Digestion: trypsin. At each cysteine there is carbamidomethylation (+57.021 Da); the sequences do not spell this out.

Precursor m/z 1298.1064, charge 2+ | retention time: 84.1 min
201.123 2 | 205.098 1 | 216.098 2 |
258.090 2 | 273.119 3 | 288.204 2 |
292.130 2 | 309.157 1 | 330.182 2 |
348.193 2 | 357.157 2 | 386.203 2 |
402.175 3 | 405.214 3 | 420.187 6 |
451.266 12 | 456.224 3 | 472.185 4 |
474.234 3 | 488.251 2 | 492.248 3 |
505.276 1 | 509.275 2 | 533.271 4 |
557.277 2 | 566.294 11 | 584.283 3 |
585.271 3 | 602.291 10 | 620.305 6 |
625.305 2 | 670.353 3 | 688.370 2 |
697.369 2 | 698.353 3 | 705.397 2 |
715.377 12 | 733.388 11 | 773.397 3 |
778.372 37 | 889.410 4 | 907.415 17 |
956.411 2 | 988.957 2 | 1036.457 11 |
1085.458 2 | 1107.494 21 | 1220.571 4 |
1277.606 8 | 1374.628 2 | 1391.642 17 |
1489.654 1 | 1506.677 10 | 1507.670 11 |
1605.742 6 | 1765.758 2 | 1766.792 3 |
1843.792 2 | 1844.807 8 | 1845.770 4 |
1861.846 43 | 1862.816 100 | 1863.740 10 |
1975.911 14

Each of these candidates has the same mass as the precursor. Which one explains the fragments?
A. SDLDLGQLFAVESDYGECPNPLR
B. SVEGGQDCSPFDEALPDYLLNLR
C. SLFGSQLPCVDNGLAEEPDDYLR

C

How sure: 0.99
Labelled peaks: b2 = 201.123, int(FG) = 205.098, int(SQ) = 216.098, int(PC) = 258.090, int(GSQ) = 273.119, y2 = 288.204, int(FGS) = 292.130, b3-H2O = 330.182, b3 = 348.193, int(PCV) = 357.157, int(GSQL) = 386.203, b4 = 405.214, int(FGSQ) = 420.187, y3 = 451.266, int(PCVD) = 472.185, b5-H2O = 474.234, b5 = 492.248, y4 = 566.294, b6-H2O = 602.291, b6 = 620.305, a7 = 705.397, b7-H2O = 715.377, b7 = 733.388, y6 = 778.372, y7-H2O = 889.410, y7 = 907.415, y8 = 1036.457, y9 = 1107.494, y10 = 1220.571, y11 = 1277.606, y12-NH3 = 1374.628, y12 = 1391.642, y13-NH3 = 1489.654, y13 = 1506.677, y13 iso1 = 1507.670, y14 = 1605.742, y15 = 1765.758, y16-H2O = 1844.807, y16 = 1862.816, y17 = 1975.911